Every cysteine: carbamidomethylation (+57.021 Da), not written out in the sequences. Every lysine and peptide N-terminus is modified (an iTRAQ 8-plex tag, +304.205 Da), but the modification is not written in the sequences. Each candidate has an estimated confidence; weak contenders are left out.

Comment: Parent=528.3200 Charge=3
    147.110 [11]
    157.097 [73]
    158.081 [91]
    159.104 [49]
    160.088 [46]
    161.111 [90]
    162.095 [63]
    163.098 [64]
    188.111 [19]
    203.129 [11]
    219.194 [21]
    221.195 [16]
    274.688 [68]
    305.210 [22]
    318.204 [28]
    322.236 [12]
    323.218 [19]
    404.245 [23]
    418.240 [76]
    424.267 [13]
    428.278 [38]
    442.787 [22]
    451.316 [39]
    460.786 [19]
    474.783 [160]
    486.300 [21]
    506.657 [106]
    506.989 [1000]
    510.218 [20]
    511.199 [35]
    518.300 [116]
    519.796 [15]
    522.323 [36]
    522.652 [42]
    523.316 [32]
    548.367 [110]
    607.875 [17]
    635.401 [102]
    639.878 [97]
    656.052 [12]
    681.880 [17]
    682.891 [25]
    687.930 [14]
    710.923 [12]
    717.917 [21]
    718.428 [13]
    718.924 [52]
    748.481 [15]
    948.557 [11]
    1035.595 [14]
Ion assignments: {"y1": 451.316, "y2": 548.367, "y2++": 274.688, "y3": 635.401, "y3++": 318.204, "y4": 748.481, "b4++": 418.240, "b5": 948.557, "b5++": 474.783, "b6": 1035.595, "b6++": 518.300, "precursor-CH4SO+++": 506.989, "precursor-H2O+++": 522.323, "whole tag": 305.210}
Proposed peptide: RM[Oxidation]NLISPK 95%
Mods: oxidation on M2
Chemical formula: C55[13C]14H123N19[15N]2O18S
Monoisotopic mass: 1581.9486 Da
Explained intensity: 59%
Bond coverage: 4 of 7
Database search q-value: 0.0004
Protein match: Geranylgeranyl diphosphate reductase, chloroplastic (PTTT1_LOCUS1495, A0A8J9T4A5)
Protein positions: 3-10
Taxon: Phaeodactylum tricornutum
Order not fixed by the main ion series: R1-L4

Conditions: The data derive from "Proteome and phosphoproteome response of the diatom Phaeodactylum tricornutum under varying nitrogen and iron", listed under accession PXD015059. This sample is of Phaeodactylum tricornutum origin. Trypsin digestion, iTRAQ 8-plex labelling, fractionation, IMAC phosphopeptide enrichment for phospho runs, LC-MS/MS on LTQ Orbitrap Velos or Velos Pro. Sample conditions: material: cells. Peptides were produced with trypsin as the protease. What were the spectra measured on? LTQ Orbitrap Velos.